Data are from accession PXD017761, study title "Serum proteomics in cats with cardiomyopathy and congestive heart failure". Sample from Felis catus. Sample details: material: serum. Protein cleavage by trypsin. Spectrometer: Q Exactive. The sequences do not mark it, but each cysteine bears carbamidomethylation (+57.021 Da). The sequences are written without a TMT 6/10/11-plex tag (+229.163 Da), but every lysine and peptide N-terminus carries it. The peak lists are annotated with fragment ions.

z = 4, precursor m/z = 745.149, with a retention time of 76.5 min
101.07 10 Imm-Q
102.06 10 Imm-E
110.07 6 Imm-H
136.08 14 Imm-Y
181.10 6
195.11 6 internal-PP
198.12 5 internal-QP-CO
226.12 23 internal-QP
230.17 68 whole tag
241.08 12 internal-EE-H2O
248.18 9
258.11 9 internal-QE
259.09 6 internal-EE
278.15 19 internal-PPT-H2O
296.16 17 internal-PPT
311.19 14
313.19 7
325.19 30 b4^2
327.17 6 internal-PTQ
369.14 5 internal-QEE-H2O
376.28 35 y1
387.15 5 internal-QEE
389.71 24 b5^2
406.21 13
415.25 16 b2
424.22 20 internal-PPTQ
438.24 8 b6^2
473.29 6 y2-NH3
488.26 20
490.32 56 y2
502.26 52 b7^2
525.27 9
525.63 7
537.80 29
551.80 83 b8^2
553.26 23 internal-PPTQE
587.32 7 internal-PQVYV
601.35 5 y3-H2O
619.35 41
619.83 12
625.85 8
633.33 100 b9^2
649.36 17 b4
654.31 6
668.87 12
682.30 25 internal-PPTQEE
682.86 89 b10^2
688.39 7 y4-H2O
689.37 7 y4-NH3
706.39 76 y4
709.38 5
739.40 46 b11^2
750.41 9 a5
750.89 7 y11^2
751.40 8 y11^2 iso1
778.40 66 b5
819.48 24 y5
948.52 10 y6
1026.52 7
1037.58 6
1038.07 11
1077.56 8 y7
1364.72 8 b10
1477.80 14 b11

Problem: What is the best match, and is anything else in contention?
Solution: GQPHEPQVYVLPPTQEELSENK
Probability: 99%

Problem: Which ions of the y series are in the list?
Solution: y1, y2, y4, y5, y6, y7 and y11.

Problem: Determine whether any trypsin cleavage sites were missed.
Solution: No, none.

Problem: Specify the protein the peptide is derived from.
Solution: IgG constant region (A0A291NHE9), residues 216 to 237.